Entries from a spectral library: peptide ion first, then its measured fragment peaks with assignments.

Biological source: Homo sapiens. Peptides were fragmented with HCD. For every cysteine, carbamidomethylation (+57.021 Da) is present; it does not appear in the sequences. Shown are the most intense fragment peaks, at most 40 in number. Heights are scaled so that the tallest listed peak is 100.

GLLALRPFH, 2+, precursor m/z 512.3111
110.072 (34) (H immonium),
140.071 (5),
143.118 (85) (a2),
156.077 (70) (y1),
157.134 (13) (internal LA-CO),
159.092 (4),
168.066 (4),
171.113 (34) (b2),
185.129 (11) (internal LA),
203.103 (11),
211.182 (4),
217.135 (4),
231.099 (5),
239.176 (16),
242.151 (4),
253.167 (11),
270.193 (7) (internal LR),
284.198 (28) (b3),
303.147 (6) (y2),
341.230 (17) (internal ALR),
355.235 (9) (b4),
370.715 (12) (y6 2+),
400.199 (24) (y3),
404.256 (4),
419.242 (6),
427.257 (26) (y7 2+),
454.314 (9) (internal LALR),
532.327 (19),
556.299 (20) (y4),
603.363 (40),
624.422 (10) (b6),
669.386 (56) (y5),
698.438 (12),
716.449 (24),
723.400 (6) (y6-NH3),
740.422 (100) (y6),
792.425 (5),
840.547 (20) (a8),
853.508 (50) (y7),
868.548 (13) (b8)
Assignment confidence: very high